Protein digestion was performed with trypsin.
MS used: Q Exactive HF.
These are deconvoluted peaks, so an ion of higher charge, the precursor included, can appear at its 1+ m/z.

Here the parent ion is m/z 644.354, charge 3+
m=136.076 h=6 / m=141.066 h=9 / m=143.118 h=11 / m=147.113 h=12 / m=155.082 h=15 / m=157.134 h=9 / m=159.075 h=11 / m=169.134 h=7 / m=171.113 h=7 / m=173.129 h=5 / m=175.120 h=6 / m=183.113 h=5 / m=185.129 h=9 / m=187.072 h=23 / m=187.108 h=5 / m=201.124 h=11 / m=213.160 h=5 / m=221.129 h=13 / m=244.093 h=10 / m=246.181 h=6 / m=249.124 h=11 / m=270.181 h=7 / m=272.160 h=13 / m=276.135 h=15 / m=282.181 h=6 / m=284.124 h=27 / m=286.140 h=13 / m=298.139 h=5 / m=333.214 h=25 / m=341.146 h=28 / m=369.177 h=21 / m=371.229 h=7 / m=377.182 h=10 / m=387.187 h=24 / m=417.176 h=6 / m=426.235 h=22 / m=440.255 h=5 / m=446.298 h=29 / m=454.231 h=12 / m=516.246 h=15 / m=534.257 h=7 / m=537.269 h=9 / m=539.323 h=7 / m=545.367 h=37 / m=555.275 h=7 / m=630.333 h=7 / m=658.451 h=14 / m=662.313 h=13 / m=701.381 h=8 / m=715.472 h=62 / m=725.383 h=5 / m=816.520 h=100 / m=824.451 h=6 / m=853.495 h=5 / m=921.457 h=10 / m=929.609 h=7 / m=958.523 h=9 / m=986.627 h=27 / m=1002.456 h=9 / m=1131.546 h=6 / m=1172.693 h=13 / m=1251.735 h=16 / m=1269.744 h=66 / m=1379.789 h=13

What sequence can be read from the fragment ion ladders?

The precursor sits at m/z 644.354 with charge 3+, so the neutral mass is 1930.040 Da.

y series (read from the C-terminus; start 19.018, water plus a proton):
y1 147.113: +128.095 = K
y2 246.181: +99.068 = V
y3 333.214: +87.033 = S
y4 446.298: +113.084 = L/I
y5 545.367: +99.069 = V
y6 658.451: +113.084 = L/I
y7 715.472: +57.021 = G
y8 816.520: +101.048 = T
y9 929.609: +113.089 = L/I
y10 986.627: +57.018 = G
y? 1172.693: +186.066 = a mass that would fit W, or A + D, or E + G
y? 1269.744: +97.051 = P
Delta (MH+ - last y): 661.30 = an unassigned stretch

b ladder, read from the N-terminal end, beginning with a proton (1.007):
b? 187.072: +186.065 = a mass that would fit W, or A + D, or E + G
b? 286.140: +99.068 = V
b? 387.187: +101.047 = T
b? 534.257: +147.070 = F
b? 662.313: +128.056 = Q
b? 1002.456: +340.143 = an unassigned stretch

The steps fix <gap 186.065>VTFQP<gap 186.066>GLTGLVLSVK, where a mass stands for residues that they leave open. Read L as L or I.

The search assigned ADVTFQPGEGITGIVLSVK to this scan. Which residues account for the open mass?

AD weighs 186.064, for the gap of 186.065.
GE weighs 186.064, for the gap of 186.066.
Total: 1930.041 Da calculated, 1930.040 Da from the precursor.

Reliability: 99%
Assigned peaks:
- 143.118: internal-GI-CO
- 147.113: y1
- 155.082: internal-PG
- 159.075: a2
- 171.113: internal-GI
- 173.129: internal-VT-CO
- 183.113: internal-VT-H2O
- 187.072: b2
- 187.108: internal-SV
- 201.124: internal-VT
- 213.160: internal-IV
- 221.129: internal-TF-CO
- 244.093: internal-GEG
- 246.181: y2
- 249.124: internal-TF
- 270.181: internal-GIV
- 272.160: internal-GIT
- 276.135: internal-FQ
- 284.124: internal-PGE
- 286.140: b3
- 333.214: y3
- 341.146: internal-PGEG
- 369.177: b4-H2O
- 371.229: internal-TGIV
- 377.182: internal-TFQ
- 387.187: b4
- 446.298: y4
- 454.231: internal-PGEGI
- 516.246: b5-H2O
- 534.257: b5
- 545.367: y5
- 555.275: internal-PGEGIT
- 658.451: y6
- 662.313: b6
- 715.472: y7
- 816.520: y8
- 929.609: y9
- 986.627: y10
- 1002.456: b10
- 1172.693: y12
- 1251.735: y13-H2O
- 1269.744: y13
- 1379.789: y14-H2O